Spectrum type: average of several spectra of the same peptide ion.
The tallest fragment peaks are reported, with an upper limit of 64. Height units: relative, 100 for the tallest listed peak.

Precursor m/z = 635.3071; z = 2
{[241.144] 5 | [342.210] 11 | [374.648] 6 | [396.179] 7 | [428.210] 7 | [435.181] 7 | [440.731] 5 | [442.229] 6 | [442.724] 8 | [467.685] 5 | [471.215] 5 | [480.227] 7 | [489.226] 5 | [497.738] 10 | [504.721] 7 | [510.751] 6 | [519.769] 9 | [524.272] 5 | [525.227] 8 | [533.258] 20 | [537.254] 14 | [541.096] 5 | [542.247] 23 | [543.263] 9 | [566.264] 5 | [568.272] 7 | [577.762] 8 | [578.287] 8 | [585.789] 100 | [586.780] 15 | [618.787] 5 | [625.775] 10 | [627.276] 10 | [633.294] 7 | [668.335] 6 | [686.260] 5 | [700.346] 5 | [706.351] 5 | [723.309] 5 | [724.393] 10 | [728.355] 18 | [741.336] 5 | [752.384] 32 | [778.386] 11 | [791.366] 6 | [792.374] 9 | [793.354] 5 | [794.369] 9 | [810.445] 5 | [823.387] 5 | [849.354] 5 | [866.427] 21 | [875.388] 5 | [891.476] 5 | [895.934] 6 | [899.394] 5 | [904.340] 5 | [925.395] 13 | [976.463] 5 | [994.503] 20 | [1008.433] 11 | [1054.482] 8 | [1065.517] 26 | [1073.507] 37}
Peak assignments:
* 428.210 = b4
* 489.226 = b9-NH3++
* 497.738 = b9++
* 524.272 = b10-H2O++
* 525.227 = b5-NH3
* 533.258 = b10++
* 537.254 = int. PDNPL
* 542.247 = b5
* 724.393 = a7
* 728.355 = y7
* 752.384 = b7
* 866.427 = b8
* 976.463 = b9-H2O
* 994.503 = b9
* 1054.482 = y10
* 1065.517 = b10
Rank 1: KSPDNPLNQAAD
Estimated probability: 99%
Modifications: none; Formula: C52H84N16O21; Cleavages seen: 7 of 11

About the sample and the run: Sample species: Zea mays. Ion dissociation was performed by CID.